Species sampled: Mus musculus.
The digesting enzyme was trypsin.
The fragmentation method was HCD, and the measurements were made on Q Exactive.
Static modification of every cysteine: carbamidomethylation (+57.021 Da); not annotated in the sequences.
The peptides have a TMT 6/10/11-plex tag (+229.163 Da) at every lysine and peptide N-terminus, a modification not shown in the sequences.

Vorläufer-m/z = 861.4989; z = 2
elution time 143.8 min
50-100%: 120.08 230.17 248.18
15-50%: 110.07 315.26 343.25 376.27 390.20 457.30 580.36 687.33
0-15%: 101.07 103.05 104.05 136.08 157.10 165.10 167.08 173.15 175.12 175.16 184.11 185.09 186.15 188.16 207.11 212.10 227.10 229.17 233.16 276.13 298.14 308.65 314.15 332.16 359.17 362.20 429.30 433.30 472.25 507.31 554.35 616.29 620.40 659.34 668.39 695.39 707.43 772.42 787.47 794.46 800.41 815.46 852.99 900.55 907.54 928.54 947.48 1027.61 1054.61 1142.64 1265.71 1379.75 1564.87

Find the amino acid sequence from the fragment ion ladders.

The neutral mass of the precursor (m/z 861.4989, 2+) is 1720.983 Da.

y series, C-terminal end first, starting from the mass of water plus a proton (19.018):
y1 376.27: +357.25 = K(+229.16)
y2 433.30: +57.03 = G
y3 580.36: +147.06 = F
y4 695.39: +115.03 = D
y5 794.46: +99.07 = V
y6 907.54: +113.08 = L/I
y7 1054.61: +147.07 = F
y9 1265.71: +211.10 = a gap that could be N + P
y10 1379.75: +114.04 = N
Mass difference, last y ion to MH+: 342.24 = L/I with the terminal +229.16

b ions read from the N-terminal end; the starting point is a proton (1.007):
b1 343.25: +342.24 = L/I with the terminal +229.16
b2 457.30: +114.05 = N
b3 554.35: +97.05 = P
b4 668.39: +114.04 = N
b5 815.46: +147.07 = F
b6 928.54: +113.08 = L/I
b7 1027.61: +99.07 = V
b8 1142.64: +115.03 = D
Delta (MH+ - H2O - last b): 561.34 = a gap, left open

For the matched peptide, LNPNFLVDFGK, the calculated mass is 1720.992 Da. The ladders do not distinguish L from I.

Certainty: 0.99
Identified fragments:
| m/z | ion |
|---|---|
| 120.08 | imm(F) |
| 184.11 | internal-NP-CO |
| 212.10 | internal-NP |
| 230.17 | tag ion |
| 315.26 | a(1) |
| 343.25 | b(1) |
| 359.17 | internal-PNF |
| 376.27 | y(1) |
| 429.30 | a(2) |
| 433.30 | y(2) |
| 457.30 | b(2) |
| 472.25 | internal-PNFL |
| 554.35 | b(3) |
| 580.36 | y(3) |
| 668.39 | b(4) |
| 695.39 | y(4) |
| 787.47 | a(5) |
| 794.46 | y(5) |
| 815.46 | b(5) |
| 852.99 | p-NH3++ |
| 900.55 | a(6) |
| 907.54 | y(6) |
| 928.54 | b(6) |
| 1027.61 | b(7) |
| 1054.61 | y(7) |
| 1142.64 | b(8) |
| 1265.71 | y(9) |
| 1379.75 | y(10) |